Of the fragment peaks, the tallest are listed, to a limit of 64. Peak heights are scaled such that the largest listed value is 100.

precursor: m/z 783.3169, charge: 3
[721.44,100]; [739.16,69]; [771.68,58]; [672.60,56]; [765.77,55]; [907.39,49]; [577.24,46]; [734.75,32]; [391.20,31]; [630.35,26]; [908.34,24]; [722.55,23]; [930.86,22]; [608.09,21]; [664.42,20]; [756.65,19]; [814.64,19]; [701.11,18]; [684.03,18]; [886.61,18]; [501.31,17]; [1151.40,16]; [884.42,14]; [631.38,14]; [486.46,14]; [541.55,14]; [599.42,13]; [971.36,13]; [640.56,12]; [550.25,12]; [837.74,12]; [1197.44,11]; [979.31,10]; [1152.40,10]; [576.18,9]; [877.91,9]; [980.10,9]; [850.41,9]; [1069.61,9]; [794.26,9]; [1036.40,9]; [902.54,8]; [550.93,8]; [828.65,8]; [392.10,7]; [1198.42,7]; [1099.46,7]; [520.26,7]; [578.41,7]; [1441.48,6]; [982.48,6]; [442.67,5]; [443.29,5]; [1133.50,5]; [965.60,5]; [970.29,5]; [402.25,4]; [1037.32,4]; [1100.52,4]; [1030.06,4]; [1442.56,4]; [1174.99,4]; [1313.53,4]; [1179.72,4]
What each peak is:
  391.20 y3
  520.26 y4
  577.24 y5
  664.42 y6
  850.41 y8
  907.39 y9
  1036.40 y10
  1151.40 y11
  576.18 y11^2
  640.56 y12^2
  684.03 y13^2
  402.25 b2
  501.31 b3
  630.35 b4
  1069.61 b8
  1197.44 b9
  599.42 b9^2
  1441.48 b11
  814.64 b13^2
  886.61 b15^2
  979.31 b17^2
  1133.50 y11-H2O
  884.42 b7-H3PO4
  1099.46 b9-H3PO4
  608.09 b10-H3PO4^2
  672.60 b11-H3PO4^2
  701.11 b12-H3PO4^2
  765.77 b13-H3PO4^2
  930.86 b17-H3PO4^2
  970.29 b17-H2O^2
  721.44 b11^2 or y7
  392.10 y3 M+1
  578.41 y5 M+1
  631.38 b4 M+1
  908.34 y9 M+1
  1037.32 y10 M+1
  1100.52 b9-H3PO4 M+1
  1152.40 y11 M+1
  1198.42 b9 M+1
  1442.56 b11 M+1
Peptide call: [TMT6plex]-GDVEGS[Phospho]QSQDEGEGSGESER
Confidence: high
Monoisotopic mass: 2346.9288 Da
Matched intensity: 68%
Bond coverage: 14 of 19
Taxon: Homo sapiens
Residues whose order the peaks leave open: G1-D2, G5-Q7, S18-R20

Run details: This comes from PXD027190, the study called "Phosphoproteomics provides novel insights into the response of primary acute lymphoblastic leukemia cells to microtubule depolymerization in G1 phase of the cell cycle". The sample material stems from Homo sapiens. Conditions of this sample: strain: ALL-5 primary acute lymphoblastic leukemia cells; material: cells (G1 phase, elutriated); health: acute lymphoblastic leukemia; medium: Iscove's Modified Dulbecco's Medium with supplements; extract: phosphopeptide enriched (TiO2 and Fe-NTA). Proteolysis: trypsin. The mass spectrometer used for acquisition was Orbitrap Fusion Lumos. Fragment tolerance: 0.5 m/z.